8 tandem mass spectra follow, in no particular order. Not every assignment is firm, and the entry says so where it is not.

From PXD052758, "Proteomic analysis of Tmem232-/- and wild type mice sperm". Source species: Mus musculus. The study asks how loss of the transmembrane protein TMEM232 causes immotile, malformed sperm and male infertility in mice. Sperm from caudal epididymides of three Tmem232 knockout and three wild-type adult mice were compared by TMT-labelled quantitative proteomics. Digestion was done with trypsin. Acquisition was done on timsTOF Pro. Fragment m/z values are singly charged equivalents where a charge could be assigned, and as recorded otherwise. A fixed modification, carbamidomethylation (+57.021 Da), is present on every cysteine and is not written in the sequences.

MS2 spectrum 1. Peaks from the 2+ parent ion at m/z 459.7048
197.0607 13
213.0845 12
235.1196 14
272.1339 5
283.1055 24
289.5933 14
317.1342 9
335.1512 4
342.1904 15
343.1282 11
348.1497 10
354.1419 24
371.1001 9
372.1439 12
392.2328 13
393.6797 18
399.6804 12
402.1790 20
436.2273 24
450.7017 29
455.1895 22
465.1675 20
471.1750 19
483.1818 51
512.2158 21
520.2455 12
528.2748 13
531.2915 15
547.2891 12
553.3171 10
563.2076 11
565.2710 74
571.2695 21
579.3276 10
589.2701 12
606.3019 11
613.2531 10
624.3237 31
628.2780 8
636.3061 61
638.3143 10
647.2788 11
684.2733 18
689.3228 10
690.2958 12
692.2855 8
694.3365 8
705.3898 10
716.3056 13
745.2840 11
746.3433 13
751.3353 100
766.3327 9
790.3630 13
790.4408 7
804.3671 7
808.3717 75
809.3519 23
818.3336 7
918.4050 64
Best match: no confident match

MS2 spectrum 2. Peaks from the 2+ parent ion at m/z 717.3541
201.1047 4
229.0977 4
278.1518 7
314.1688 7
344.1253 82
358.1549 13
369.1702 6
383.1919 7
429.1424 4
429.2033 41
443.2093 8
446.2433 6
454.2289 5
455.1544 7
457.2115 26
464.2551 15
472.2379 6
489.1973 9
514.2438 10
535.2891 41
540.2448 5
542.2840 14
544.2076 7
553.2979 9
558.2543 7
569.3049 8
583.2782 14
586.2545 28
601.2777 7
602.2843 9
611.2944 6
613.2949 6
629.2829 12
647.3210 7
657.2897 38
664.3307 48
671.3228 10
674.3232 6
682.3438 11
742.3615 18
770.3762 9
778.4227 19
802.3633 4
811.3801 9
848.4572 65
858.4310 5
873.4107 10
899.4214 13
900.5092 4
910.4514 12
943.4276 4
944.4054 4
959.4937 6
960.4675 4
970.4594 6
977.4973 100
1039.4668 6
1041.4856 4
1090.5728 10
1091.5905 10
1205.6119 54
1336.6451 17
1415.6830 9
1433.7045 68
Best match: PMDIEAIEASVMK
Confidence: 0.99
Molecular formula: C61H104N14O21S2
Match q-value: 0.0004
Protein's organism: Mus musculus
Order not shown by the fragments: S10-V11, M12-K13
Peak annotations:
201.10: a2
229.10: b2
278.15: y2
314.17: internal-IEA
344.13: b3
446.24: y4-H2O
457.21: b4
464.26: y4
535.29: y5
586.25: b5
657.29: b6
664.33: y6
770.38: b7
848.46: y8
899.42: b8
959.49: y9-H2O
960.47: y9-NH3
970.46: b9
977.50: y9
1039.47: b10-H2O
1090.57: y10
1205.61: y11
1336.65: y12
1433.70: p

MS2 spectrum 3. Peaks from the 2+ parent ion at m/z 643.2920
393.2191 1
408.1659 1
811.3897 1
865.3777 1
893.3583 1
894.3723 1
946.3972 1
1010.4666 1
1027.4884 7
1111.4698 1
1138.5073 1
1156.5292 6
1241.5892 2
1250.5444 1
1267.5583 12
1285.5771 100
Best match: EEAENNLAAFR with a sodium ion in place of a proton (+21.982 Da) (unlocalised)
Confidence: 0.40
Peak annotations:
393.22: y3
893.36: b8
1010.47: y9-NH3
1027.49: y9
1111.47: b10
1156.53: y10
1285.58: p

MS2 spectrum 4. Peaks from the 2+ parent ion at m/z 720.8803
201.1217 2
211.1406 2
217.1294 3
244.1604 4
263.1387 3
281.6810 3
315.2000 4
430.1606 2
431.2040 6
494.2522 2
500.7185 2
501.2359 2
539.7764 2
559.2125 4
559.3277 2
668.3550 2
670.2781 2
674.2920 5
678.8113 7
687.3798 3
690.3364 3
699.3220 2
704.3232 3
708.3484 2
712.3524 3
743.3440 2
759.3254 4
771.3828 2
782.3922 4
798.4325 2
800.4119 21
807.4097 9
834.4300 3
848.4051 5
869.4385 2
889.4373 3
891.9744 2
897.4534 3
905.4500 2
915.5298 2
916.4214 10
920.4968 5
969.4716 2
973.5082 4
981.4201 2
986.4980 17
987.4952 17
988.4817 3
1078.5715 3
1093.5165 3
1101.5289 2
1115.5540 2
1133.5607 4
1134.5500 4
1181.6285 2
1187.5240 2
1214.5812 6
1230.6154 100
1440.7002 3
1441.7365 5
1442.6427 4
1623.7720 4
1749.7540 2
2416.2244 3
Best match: [+26.0157]-ALPFWNEEIAPK
Confidence: 0.40
Peak annotations:
211.14: b2
315.20: y3
431.20: internal-PFW
559.21: internal-WNEE
668.36: y6-H2O
674.29: internal-PFWNE
712.35: p-NH3(2+)
782.39: y7-H2O
800.41: y7
969.47: y8-NH3
986.50: y8
987.50: y8 iso1
1115.55: y9-H2O
1133.56: y9
1230.62: y10

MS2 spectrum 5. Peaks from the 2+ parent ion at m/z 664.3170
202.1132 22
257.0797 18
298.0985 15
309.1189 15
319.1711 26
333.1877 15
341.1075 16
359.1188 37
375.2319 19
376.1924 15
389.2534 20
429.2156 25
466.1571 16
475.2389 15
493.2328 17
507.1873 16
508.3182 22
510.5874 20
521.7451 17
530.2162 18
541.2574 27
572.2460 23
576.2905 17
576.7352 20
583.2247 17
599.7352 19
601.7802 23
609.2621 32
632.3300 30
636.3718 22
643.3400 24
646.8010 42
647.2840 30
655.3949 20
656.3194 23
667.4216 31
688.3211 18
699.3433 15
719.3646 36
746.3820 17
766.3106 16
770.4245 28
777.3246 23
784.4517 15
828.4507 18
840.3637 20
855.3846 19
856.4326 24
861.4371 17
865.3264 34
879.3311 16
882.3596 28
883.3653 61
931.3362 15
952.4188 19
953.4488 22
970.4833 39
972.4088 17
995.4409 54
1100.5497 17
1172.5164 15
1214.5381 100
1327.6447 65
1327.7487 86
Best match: LN[+0.9840]ENHSGELWK
Confidence: 0.95
Molecular formula: C58H86N16O20
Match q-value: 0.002
Protein's organism: Mus musculus
Order not shown by the fragments: N2-E3, G7-E8, W10-K11
Peak annotations:
333.19: y2
341.11: internal-N[+0.9840]EN-H2O
359.12: internal-N[+0.9840]EN
429.22: internal-ELW
541.26: y9-H2O(2+)
609.26: b5
632.33: y5
719.36: y6
856.43: y7
865.33: b8-NH3
882.36: b8
953.45: y8-NH3
970.48: y8
995.44: b9
1214.54: y10

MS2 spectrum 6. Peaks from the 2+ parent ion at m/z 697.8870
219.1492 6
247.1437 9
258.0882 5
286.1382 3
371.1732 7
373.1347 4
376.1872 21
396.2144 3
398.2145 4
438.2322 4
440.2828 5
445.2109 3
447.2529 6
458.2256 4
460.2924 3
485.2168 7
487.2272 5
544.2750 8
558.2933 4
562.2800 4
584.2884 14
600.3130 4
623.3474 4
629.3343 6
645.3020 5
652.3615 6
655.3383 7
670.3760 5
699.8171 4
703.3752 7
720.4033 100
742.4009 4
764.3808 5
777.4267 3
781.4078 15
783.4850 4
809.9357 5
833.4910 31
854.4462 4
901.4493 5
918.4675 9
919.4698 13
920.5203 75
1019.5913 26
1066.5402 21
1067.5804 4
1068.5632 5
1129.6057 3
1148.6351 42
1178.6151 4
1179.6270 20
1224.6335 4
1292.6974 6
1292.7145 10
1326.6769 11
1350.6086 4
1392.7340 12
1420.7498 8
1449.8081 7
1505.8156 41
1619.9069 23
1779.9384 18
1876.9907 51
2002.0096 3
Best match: FVEVSLPYSVVR
Confidence: 0.99
Molecular formula: C66H103N15O18
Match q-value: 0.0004
Order not shown by the fragments: F1-V2, S9-R12
Peak annotations:
219.15: a2
247.14: b2
376.19: b3
460.29: y4
544.28: b5-H2O
562.28: b5
623.35: y5
703.38: y6-NH3
720.40: y6
833.49: y7
920.52: y8
1019.59: y9
1148.64: y10

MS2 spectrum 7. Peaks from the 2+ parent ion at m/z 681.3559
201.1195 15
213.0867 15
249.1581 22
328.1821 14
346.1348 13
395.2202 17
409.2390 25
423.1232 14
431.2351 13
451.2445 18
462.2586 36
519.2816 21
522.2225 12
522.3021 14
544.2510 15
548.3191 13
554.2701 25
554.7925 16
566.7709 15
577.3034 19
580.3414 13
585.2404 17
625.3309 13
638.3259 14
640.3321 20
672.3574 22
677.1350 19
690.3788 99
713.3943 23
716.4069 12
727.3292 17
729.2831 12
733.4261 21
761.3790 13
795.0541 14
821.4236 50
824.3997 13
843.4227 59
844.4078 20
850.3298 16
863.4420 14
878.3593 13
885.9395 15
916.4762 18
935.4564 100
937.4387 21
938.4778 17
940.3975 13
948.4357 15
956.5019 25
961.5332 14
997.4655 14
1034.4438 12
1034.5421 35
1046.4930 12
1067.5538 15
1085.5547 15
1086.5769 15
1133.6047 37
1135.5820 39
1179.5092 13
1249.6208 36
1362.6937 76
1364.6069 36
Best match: EVVVNMLN[+0.9840]SLSR
Confidence: 0.90
Molecular formula: C57H100N16O20S
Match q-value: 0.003
Protein's organism: Mus musculus
Order not shown by the fragments: E1-V2, S9-R12
Peak annotations:
201.12: a2
328.18: b3
409.24: b4-H2O
462.26: y4
577.30: y5
672.36: p-H2O(2+)
690.38: y6
821.42: y7
935.46: y8
1034.54: y9
1133.60: y10

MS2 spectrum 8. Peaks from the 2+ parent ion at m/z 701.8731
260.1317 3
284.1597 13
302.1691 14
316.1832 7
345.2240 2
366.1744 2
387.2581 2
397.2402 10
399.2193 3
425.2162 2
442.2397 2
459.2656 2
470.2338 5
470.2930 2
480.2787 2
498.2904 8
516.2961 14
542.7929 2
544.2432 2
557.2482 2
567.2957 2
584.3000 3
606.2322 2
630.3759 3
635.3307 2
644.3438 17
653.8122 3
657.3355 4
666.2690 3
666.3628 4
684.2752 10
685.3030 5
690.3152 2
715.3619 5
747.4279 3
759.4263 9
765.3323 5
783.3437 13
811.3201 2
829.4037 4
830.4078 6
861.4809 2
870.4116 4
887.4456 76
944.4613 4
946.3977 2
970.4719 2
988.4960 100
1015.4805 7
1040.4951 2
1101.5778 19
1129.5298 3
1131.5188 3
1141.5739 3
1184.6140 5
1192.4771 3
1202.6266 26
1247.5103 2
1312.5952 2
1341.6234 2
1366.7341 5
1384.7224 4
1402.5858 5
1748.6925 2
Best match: TVTITWGGQNIGR
Confidence: 0.99
Molecular formula: C61H99N19O19
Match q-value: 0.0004
Protein's organism: Mus musculus
Order not shown by the fragments: T1-V2, W6-G7, G8-Q9, I11-R13
Peak annotations:
284.16: b3-H2O
302.17: b3
316.18: internal-TIT
345.22: y3
397.24: b4-H2O
442.24: y4-NH3
459.27: y4
498.29: b5-H2O
516.30: b5
644.34: y6
870.41: y8-NH3
887.45: y8
970.47: y9-H2O
988.50: y9
1101.58: y10
1184.61: y11-H2O
1202.63: y11